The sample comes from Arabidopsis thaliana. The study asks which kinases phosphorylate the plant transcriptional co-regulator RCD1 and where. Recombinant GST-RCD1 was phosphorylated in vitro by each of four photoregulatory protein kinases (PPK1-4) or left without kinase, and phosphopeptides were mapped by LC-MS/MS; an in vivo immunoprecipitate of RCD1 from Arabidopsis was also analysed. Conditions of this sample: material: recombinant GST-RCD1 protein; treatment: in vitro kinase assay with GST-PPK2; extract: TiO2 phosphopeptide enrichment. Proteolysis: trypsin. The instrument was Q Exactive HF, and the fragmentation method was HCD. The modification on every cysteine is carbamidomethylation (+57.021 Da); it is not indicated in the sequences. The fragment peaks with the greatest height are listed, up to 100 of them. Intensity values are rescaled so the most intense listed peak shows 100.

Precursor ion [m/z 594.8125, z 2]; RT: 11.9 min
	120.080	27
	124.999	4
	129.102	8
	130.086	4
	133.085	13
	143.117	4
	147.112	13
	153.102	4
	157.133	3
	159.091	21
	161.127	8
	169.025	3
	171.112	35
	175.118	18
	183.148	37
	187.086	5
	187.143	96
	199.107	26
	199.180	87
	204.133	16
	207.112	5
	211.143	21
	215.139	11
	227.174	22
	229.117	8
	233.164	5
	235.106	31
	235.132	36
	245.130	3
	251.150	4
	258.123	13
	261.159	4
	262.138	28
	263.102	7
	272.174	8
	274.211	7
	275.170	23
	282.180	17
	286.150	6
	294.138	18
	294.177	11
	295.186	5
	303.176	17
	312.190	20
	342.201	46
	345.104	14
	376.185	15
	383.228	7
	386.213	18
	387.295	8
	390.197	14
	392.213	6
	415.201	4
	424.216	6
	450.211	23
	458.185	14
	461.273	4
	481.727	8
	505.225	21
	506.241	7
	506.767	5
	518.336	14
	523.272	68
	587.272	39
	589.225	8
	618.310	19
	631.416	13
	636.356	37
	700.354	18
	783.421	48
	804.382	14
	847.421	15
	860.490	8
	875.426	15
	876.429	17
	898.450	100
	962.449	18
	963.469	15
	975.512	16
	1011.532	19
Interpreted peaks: 175.118 (y1), 303.176 (y2), 450.211 (y3), 587.272 (y4), 294.138 (y4 2+), 700.354 (y5), 847.421 (y6), 424.216 (y6 2+), 962.449 (y7), 481.727 (y7 2+), 227.174 (b2), 342.201 (b3), 286.150 (y2-NH3), 386.213 (y3-CH4SO), 523.272 (y4-CH4SO), 262.138 (y4-CH4SO 2+), 636.356 (y5-CH4SO), 783.421 (y6-CH4SO), 392.213 (y6-CH4SO 2+), 898.450 (y7-CH4SO), 1011.532 (y8-CH4SO), 199.180 (a2), 376.185 (int LDF), 120.080 (F immonium)
Best hit: ILDFLHM[Oxidation]QR
Posterior probability: 99%
Modified residues: oxidation on M7
Monoisotopic mass: 1187.6121 Da
Explained intensity: 48%
Backbone bonds with an ion: 7 of 8
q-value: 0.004
Precursor neutral mass: 1187.610 Da
Cleavage: one end was not made by the enzyme
Residues the ladder does not order: none